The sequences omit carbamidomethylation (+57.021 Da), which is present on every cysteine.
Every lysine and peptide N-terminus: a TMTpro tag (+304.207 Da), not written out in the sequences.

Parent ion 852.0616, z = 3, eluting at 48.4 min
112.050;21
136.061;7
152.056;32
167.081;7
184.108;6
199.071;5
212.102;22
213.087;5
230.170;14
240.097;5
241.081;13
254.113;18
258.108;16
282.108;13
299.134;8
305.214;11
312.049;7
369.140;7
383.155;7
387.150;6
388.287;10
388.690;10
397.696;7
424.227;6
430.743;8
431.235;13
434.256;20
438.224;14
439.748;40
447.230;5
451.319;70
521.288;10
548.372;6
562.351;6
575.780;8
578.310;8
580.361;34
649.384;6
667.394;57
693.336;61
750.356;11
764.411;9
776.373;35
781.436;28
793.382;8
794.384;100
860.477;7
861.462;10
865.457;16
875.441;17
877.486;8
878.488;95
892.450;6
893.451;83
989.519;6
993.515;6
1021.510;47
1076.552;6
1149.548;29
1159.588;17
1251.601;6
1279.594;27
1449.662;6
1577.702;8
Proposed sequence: ESGDTVQEETS(+79.97)EPNSEK
Confidence: strong
Close rivals: ESGDTVQEET(+79.97)SEPNSEK (very weak)
The site of the modification is ambiguous.
Chemical formula: C89[13C]14H167N22[15N]4O46P | Monoisotopic mass: 2553.1616 Da | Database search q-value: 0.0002 | Species: Mus musculus | Residues whose order the peaks leave open: T10-E12
Peak annotations under the best match: 184.108: internal-PN-CO, 212.102: internal-PN, 240.097: internal-QE-H2O, 258.108: internal-QE, 299.134: internal-PNS, 305.214: intact tag, 369.140: internal-QEE-H2O, 387.150: internal-QEE, 430.743: y5-H2O++, 431.235: y5-NH3++, 434.256: b1+, 439.748: y5++, 451.319: y1+, 521.288: b2+, 562.351: y2-H2O+, 578.310: b3+, 580.361: y2+, 649.384: y3-H2O+, 667.394: y3+, 693.336: b4+, 764.411: y4-NH3+, 776.373: b5-H2O+, 781.436: y4+, 794.384: b5+, 860.477: y5-H2O+, 861.462: y5-NH3+, 865.457: a6+, 875.441: b6-H2O+, 878.488: y5+, 893.451: b6+, 989.519: y6-H2O+, 993.515: a7+, 1021.510: b7+, 1076.552: y7-H3PO4+, 1251.601: a9+, 1279.594: b9+, 1449.662: b11-H3PO4+

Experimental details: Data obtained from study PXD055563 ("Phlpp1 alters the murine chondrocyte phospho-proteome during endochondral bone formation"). In terms of species, the sample is from Mus musculus. The sample: material: chondrocytes; extract: phosphopeptide enriched (Fe-NTA); fraction: 01. Proteins were subjected to digestion with trypsin. Mass spectrometer used: Orbitrap Fusion Lumos.